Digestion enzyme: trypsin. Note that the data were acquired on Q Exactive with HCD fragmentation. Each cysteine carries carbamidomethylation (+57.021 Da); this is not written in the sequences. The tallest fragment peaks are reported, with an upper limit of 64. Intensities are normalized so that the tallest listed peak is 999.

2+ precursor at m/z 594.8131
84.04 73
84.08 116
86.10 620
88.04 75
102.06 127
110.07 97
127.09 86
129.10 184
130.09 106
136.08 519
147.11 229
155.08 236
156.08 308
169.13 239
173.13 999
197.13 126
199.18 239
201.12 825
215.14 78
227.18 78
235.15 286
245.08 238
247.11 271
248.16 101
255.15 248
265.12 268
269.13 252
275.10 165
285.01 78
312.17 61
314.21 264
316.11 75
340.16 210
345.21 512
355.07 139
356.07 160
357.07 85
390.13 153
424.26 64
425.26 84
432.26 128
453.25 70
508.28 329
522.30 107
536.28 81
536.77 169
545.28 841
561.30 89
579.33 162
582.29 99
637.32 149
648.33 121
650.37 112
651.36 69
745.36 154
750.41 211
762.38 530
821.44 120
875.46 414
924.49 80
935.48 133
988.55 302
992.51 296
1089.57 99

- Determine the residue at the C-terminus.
  Residue: lysine (K).

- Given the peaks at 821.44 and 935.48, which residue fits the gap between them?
  The interval measures 114.04 and matches asparagine (N), residue mass 114.04.

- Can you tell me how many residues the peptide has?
  11 residues in total.

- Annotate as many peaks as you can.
  147.11 (y1) | 248.16 (y2) | 345.21 (y3) | 508.28 (y4) | 637.32 (y5) | 750.41 (y6) | 821.44 (y7) | 935.48 (y8) | 992.51 (y9) | 1089.57 (y10) | 545.28 (y10(2+)) | 197.13 (b2) | 129.10 (y1-H2O) | 130.09 (y1-NH3) | 536.28 (y10-H2O(2+)) | 536.77 (y10-NH3(2+)) | 169.13 (a2) | 269.13 (internal-PGN) | 340.16 (internal-PGNA) | 453.25 (internal-PGNAL) | 582.29 (internal-PGNALE) | 84.04 (imm(E-H2O)) | 84.08 (imm(K-NH3)) | 86.10 (imm(L/I)) | 102.06 (imm(E)) | 136.08 (imm(Y))

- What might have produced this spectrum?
  VPGNALEYPTK
Reliability: very likely, 90%

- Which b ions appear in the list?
  b2.